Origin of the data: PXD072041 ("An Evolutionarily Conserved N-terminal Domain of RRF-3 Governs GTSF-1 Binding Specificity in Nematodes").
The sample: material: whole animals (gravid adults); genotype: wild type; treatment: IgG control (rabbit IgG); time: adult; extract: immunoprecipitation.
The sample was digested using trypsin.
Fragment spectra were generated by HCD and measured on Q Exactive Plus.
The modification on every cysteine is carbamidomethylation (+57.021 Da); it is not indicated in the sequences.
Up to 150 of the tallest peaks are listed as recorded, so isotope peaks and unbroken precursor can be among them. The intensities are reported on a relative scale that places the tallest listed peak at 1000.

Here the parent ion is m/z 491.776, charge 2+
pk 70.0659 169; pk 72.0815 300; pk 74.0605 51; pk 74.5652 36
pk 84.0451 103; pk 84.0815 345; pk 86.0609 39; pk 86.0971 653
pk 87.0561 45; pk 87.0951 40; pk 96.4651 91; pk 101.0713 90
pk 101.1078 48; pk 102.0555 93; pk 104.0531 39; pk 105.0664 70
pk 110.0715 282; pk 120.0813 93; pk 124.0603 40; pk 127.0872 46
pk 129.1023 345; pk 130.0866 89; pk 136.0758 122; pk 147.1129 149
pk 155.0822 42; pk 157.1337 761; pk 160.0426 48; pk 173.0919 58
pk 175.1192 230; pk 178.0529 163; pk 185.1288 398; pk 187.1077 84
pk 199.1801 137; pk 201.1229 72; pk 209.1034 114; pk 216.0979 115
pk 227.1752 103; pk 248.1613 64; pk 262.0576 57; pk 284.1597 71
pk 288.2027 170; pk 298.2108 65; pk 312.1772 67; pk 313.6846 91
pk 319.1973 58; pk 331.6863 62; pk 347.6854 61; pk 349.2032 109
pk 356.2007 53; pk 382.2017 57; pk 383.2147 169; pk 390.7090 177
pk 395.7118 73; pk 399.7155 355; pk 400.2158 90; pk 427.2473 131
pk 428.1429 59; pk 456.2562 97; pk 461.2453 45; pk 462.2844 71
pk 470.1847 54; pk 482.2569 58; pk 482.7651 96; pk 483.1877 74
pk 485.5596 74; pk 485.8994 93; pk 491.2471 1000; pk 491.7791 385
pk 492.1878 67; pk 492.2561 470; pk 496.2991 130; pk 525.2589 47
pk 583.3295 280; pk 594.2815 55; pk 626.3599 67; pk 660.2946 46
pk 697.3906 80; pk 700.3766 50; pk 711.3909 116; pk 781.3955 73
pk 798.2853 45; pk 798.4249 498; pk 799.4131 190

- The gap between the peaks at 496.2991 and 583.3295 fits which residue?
  Gap 87.0304: serine (S), residue mass 87.0320.

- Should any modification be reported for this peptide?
  None to report.

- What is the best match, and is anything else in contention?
  ALSQSLAHR [0.99]

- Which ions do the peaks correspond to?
  y1 = 175.12, y2 = 312.18, y3 = 383.21, y4 = 496.30, y5 = 583.33, y6 = 711.39, y6 2+ = 356.20, y7 = 798.42, y7 2+ = 399.72, y8 2+ = 456.26, b2 = 185.13, y6-NH3 2+ = 347.69, y7-NH3 = 781.40, y7-H2O 2+ = 390.71, b8-H2O 2+ = 395.71, a2 = 157.13, prec-H2O 2+ = 482.77, prec 2+ = 491.78, internal LS = 201.12, internal AH = 209.10, internal SQ = 216.10, Q-NH3 immonium = 84.05, L/I immonium = 86.10, Q immonium = 101.07, H immonium = 110.07, y7 2+ M+1 = 400.22

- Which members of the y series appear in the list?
  y1, y2, y3, y4, y5, y6, y7 and y8.

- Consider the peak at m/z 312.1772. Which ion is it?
  m/z 312.1772 corresponds to y2, i.e. the last 2 residues (HR), charge 1+.